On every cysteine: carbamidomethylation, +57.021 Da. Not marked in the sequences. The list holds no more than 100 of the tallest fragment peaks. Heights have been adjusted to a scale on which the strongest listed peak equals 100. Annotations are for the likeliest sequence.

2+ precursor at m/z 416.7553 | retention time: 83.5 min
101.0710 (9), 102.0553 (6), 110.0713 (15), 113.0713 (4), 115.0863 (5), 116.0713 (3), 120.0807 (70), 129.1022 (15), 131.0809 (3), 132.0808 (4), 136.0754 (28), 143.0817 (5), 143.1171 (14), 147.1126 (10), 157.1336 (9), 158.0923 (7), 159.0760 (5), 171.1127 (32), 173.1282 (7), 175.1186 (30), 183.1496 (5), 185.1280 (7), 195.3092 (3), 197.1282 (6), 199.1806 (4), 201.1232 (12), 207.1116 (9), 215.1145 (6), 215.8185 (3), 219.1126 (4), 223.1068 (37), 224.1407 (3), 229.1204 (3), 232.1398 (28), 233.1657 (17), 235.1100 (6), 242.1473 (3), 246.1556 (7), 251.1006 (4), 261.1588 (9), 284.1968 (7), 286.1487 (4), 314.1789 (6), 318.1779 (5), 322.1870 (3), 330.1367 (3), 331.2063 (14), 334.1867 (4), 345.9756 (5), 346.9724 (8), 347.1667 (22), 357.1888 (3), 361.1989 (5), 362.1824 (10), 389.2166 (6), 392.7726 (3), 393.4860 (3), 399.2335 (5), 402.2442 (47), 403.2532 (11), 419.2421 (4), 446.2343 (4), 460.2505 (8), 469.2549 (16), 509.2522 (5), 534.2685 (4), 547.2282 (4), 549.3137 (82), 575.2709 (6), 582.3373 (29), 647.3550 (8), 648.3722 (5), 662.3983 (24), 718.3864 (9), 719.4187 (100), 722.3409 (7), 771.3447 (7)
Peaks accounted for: {"120.0807": "imm F", "143.1171": "a2", "158.0923": "y1-NH3", "171.1127": "b2", "175.1186": "y1", "215.1145": "y2-NH3", "219.1126": "int(FA)", "232.1398": "y2", "233.1657": "int(LF-CO)", "261.1588": "int(LF)", "284.1968": "b3", "314.1789": "y3-NH3", "318.1779": "int(GLF)", "331.2063": "y3", "389.2166": "int(GLFA)", "402.2442": "y4", "549.3137": "y5", "662.3983": "y6", "719.4187": "y7"}
Peptide: IGLFAVGR
Certainty: 99%
PTMs: none | Theoretical neutral mass: 831.4967 Da | Precursor error: -0.8 ppm | Observed mass: 831.496 Da

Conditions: Protein digestion was performed with trypsin. Instrument and fragmentation method: Orbitrap Exploris 480, HCD.